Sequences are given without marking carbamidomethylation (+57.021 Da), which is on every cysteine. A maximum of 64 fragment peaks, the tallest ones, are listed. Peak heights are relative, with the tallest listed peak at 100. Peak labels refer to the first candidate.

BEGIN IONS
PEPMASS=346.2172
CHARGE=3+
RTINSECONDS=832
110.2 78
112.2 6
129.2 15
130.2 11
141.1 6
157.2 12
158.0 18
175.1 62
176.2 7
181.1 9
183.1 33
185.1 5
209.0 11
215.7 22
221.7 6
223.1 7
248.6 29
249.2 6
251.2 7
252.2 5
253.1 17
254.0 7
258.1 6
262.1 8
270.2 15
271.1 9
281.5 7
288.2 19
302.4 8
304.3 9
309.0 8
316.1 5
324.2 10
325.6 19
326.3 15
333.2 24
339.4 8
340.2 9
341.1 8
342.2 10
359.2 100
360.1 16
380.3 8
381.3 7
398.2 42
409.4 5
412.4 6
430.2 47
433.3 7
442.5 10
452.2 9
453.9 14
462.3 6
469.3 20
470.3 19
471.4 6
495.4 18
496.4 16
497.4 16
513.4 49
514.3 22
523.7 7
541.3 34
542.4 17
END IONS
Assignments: [(359.2, "y3"), (110.2, "imm. H"), (175.1, "y1"), (541.3, "b5"), (248.6, "y4^2"), (288.2, "y2"), (158.0, "y1-NH3"), (360.1, "y3 13C"), (270.2, "b2"), (452.2, "b4-H2O"), (462.3, "y8^2"), (185.1, "b3^2")]
Peptide call: LRVTAHALR, 0.99
Modified residues: none
Theoretical neutral mass: 1035.6301 Da
Error: -0.4 ppm
Cleavages seen: 7 of 8
Protein match: Large ribosomal subunit protein bL28 (rpmB, A9W6T5)
Residues: 49-57
Measured neutral mass: 1035.630 Da

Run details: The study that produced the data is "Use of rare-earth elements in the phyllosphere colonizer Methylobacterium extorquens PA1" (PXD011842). Sample: Methylorubrum extorquens PA1. Conditions of this sample: strain: PA1; material: bacterial cells; setting: in planta (Arabidopsis thaliana phyllosphere). The digestion used trypsin. Measured on Orbitrap Fusion (HCD). The fragment scans are low resolution (about ±0.5 m/z).